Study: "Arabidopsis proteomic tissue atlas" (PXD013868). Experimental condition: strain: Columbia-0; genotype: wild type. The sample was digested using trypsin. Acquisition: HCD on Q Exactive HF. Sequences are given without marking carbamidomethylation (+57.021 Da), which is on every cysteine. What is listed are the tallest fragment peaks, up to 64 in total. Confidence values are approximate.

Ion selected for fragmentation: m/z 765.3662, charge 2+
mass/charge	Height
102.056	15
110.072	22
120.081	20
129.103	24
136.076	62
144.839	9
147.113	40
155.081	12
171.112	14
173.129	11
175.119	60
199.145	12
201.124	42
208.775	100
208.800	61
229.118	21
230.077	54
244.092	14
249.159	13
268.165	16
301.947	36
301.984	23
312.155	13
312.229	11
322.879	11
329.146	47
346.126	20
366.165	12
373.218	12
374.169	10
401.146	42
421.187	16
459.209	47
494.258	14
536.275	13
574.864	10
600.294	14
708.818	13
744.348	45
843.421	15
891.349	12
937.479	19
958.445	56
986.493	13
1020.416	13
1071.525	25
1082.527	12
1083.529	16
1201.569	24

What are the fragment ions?
y1 +R: 175.119
y3 +MD: 421.187
y6 +SHV: 744.348
y7 +V: 843.421
y8 +D: 958.445
y9 +I: 1071.525
y12²⁺ +SEE: 708.818
b2 +IS: 201.124
b4 +EE: 459.209
b3-H2O: 312.155
a2: 173.129
int SEE: 346.126
imm(E): 102.056
imm(H): 110.072

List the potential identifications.
1. ISEEIDVSHVMDR (99%)